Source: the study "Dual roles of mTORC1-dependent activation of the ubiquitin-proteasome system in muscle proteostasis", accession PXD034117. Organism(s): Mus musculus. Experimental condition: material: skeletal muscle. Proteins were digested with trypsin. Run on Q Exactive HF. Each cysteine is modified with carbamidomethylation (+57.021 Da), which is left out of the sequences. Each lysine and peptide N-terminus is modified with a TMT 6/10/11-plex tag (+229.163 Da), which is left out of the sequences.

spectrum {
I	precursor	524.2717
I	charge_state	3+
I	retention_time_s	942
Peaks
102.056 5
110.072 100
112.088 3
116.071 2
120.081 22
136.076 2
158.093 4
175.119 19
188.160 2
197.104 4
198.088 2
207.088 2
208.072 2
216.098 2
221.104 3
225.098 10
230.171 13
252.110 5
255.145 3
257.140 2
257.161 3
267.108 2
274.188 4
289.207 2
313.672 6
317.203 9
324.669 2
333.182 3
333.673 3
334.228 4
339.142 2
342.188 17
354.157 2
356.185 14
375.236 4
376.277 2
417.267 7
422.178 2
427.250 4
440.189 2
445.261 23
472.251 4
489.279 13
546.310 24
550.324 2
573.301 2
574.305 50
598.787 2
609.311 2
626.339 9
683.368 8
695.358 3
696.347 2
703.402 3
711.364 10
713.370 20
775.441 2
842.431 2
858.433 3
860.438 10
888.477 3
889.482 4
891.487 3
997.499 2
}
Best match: SQEHFSHNTVR
Reliability: 99%
Mods: only the fixed ones; Monoisotopic mass: 1569.7851 Da; Precursor error: +5.2 ppm; Stretches of unproven order: none
Ions assigned: {"imm(E)": 102.056, "imm(H)": 110.072, "imm(R-NH3)": 112.088, "imm(F)": 120.081, "y1-NH3": 158.093, "y1": 175.119, "int SH-CO": 197.104, "int NT-H2O": 198.088, "int SH-H2O": 207.088, "int NT": 216.098, "int SH": 225.098, "tag ion": 230.171, "int HN": 252.110, "y2-NH3": 257.161, "int EH": 267.108, "y2": 274.188, "a1": 289.207, "y5++": 313.672, "b1": 317.203, "int SHN": 339.142, "b4++": 356.185, "y3": 375.236, "a2": 417.267, "b2-H2O": 427.250, "int SHNT": 440.189, "b2": 445.261, "y4-NH3": 472.251, "y4": 489.279, "a3": 546.310, "b3": 574.305, "b8++": 598.787, "y5-NH3": 609.311, "y5": 626.339, "a4": 683.368, "y6-H2O": 695.358, "y6-NH3": 696.347, "b4": 711.364, "y6": 713.370, "y7-H2O": 842.431, "b5": 858.433, "y7": 860.438, "y8": 997.499}